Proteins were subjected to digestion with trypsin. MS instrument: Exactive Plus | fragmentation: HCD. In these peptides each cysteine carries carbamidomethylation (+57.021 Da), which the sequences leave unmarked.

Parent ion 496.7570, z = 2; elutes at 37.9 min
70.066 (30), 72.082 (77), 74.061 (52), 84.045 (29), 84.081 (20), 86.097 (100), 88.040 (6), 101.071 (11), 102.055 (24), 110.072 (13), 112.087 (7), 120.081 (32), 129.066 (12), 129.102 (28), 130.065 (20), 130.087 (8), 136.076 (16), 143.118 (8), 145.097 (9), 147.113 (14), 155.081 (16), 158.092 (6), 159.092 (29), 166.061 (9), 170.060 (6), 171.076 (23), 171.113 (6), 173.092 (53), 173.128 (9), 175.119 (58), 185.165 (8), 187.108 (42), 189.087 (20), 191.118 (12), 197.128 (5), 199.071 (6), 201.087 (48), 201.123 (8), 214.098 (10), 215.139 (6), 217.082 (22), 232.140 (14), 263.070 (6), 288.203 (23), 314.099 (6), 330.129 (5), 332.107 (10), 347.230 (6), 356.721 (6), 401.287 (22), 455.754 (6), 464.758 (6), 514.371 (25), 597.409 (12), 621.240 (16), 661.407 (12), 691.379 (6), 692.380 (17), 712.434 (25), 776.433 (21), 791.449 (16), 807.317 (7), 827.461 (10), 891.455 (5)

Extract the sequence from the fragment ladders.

In neutral form, the 2+ precursor at m/z 496.7570 has a mass of 991.499 Da.

y series, read from the C-terminus, starting from water plus a proton (19.018):
y1 175.119: +156.101 = R
y2 288.203: +113.084 = L/I
y3 401.287: +113.084 = L/I
y4 514.371: +113.084 = L/I
y5 661.407: +147.036 = M(+15.99)
y6 776.433: +115.026 = D
y7 891.455: +115.022 = D
From the final y ion to the whole peptide (MH+): 101.05 = T

For the b series, read from the N-terminus and start from a proton (1.007):
b2 217.082: +216.075 = a gap, perhaps D + T, or E + S
b3 332.107: +115.025 = D

Calculated mass 991.501 Da; matched peptide TDDM(ox)LIIR. The masses do not tell L from I, so that choice is not read from the ladders.

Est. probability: 99%
Fragment ions: 74.061 = a1 | 86.097 = immonium L/I | 88.040 = immonium D | 112.087 = immonium R-NH3 | 158.092 = y1-NH3 | 175.119 = y1 | 189.087 = a2 | 199.071 = b2-H2O | 217.082 = b2 | 288.203 = y2 | 314.099 = b3-H2O | 332.107 = b3 | 401.287 = y3 | 464.758 = precursor-CH4SO^2 | 514.371 = y4 | 597.409 = y5-CH4SO | 661.407 = y5 | 712.434 = y6-CH4SO | 776.433 = y6 | 827.461 = y7-CH4SO | 891.455 = y7